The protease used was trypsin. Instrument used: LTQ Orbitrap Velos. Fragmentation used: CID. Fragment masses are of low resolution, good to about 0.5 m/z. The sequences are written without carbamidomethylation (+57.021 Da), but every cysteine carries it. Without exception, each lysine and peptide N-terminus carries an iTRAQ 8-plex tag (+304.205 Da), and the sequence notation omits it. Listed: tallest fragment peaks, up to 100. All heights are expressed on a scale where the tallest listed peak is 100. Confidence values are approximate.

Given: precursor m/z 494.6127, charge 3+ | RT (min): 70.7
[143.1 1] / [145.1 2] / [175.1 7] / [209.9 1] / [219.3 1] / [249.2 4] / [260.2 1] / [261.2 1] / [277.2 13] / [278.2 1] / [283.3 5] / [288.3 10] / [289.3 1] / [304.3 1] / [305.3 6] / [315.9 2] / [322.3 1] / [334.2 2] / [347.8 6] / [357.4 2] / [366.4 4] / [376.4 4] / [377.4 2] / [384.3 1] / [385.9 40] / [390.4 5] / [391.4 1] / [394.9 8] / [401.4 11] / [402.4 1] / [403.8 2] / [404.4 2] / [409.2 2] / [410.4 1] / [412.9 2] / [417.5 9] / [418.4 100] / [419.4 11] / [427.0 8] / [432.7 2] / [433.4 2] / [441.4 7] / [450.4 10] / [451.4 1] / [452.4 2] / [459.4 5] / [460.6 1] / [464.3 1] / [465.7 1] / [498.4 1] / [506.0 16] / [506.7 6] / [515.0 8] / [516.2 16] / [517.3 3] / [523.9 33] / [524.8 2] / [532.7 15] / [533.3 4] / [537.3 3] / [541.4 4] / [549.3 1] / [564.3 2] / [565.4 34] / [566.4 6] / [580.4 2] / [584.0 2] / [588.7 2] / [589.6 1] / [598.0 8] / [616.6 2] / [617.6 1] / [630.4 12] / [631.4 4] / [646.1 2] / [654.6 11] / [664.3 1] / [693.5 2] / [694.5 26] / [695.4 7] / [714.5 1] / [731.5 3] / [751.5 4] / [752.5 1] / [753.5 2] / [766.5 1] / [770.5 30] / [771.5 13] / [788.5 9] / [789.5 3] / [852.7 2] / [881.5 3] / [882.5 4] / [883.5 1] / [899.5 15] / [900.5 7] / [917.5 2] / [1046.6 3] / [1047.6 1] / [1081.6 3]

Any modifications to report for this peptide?
No, there is none to report.

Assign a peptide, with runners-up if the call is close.
IFEGTNDILR, firm, 99%

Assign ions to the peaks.
175.1 -> y1, 288.3 -> y2, 401.4 -> y3, 516.2 -> y4, 630.4 -> y5, 731.5 -> y6, 366.4 -> y6^2, 788.5 -> y7, 394.9 -> y7^2, 459.4 -> y8^2, 418.4 -> b1, 565.4 -> b2, 694.5 -> b3, 751.5 -> b4, 427.0 -> b5^2, 1081.6 -> b7, 541.4 -> b7^2, 598.0 -> b8^2, 654.6 -> b9^2, 385.9 -> y7-H2O^2, 899.5 -> y8-H2O, 450.4 -> y8-H2O^2, 1046.6 -> y9-H2O, 523.9 -> y9-H2O^2, 390.4 -> a1, 532.7 -> y9^2 or b7-H2O^2, 402.4 -> y3 13C, 419.4 -> b1 13C, 517.3 -> y4 13C, 566.4 -> b2 13C, 631.4 -> y5 13C, 695.4 -> b3 13C, 752.5 -> b4 13C, 789.5 -> y7 13C, 1047.6 -> y9-H2O 13C

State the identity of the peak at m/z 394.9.
Assignment for m/z 394.9: y7^2, i.e. the last 7 residues (GTNDILR), charge 2+.